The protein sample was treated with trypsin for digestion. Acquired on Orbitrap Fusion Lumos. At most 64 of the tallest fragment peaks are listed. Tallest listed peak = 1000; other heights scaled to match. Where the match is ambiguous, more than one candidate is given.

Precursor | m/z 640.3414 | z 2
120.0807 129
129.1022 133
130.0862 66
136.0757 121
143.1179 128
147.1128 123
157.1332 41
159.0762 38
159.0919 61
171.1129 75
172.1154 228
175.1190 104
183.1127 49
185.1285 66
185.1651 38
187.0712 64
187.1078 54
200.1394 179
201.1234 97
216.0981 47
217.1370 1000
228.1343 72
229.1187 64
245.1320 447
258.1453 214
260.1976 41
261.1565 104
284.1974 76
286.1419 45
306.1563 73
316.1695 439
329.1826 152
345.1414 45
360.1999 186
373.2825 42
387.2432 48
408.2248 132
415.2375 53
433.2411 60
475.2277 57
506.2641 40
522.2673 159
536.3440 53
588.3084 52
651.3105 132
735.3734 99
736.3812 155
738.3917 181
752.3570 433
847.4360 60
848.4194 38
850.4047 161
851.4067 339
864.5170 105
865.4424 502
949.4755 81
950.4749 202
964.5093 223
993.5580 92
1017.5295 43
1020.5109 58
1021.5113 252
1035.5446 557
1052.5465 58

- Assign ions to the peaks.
  147.1128: y1 +K | 261.1565: y3 +GG | 408.2248: y4 +F | 522.2673: y5 +N | 651.3105: y6 +E | 752.3570: y7 +T | 865.4424: y8 +L | 964.5093: y9 +V | 1035.5446: y10 +A | 245.1320: b2 +MI | 316.1695: b3 +A | 415.2375: b4 +V | 129.1022: y1-H2O | 130.0862: y1-NH3 | 187.1078: y2-NH3 | 847.4360: y8-H2O | 848.4194: y8-NH3 | 1017.5295: y10-H2O | 217.1370: a2 | 387.2432: a4 | 143.1179: int AV-CO | 157.1332: int IA-CO | 171.1129: int AV | 185.1285: int IA | 284.1974: int IAV | 345.1414: int TEN | 120.0807: immonium F

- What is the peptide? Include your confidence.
  MIAVLTENFGGK (firm)

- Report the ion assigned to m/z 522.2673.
  m/z 522.2673 is labelled y5, which refers to the last 5 residues (NFGGK), charge 1+.

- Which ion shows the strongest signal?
  m/z 217.1370 is labelled a2, which refers to the first 2 residues (MI), charge 1+, minus CO.

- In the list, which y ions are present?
  y1, y3, y4, y5, y6, y7, y8, y9 and y10.

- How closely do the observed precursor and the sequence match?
  m/z (calc) = 640.3394; error = +3.2 ppm.